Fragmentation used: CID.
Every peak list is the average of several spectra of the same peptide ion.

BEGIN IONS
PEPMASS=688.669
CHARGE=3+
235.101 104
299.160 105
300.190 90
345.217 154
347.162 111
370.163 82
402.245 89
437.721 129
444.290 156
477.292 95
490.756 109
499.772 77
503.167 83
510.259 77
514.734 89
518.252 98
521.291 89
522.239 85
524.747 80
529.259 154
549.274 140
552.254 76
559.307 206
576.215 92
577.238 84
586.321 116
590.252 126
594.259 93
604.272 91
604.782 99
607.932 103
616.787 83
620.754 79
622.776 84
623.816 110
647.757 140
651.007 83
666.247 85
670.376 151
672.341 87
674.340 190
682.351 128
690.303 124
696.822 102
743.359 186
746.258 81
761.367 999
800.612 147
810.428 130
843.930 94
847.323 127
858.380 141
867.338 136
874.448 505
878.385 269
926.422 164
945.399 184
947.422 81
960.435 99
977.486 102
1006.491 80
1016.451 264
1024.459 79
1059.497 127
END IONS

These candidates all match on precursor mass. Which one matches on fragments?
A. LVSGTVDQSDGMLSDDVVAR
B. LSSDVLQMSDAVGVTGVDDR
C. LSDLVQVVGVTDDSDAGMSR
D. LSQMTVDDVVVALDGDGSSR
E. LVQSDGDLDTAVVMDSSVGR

Result: A, LVSGTVDQSDGMLSDDVVAR.

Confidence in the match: very strong, 99%
Ion assignments: {"300.190": "b3", "345.217": "y3", "437.721": "y8^2", "444.290": "y4", "559.307": "y5", "672.341": "b7", "674.340": "y6", "696.822": "y13^2", "743.359": "y7-H2O", "761.367": "y7", "874.448": "y8", "926.422": "y18^2", "1059.497": "b11"}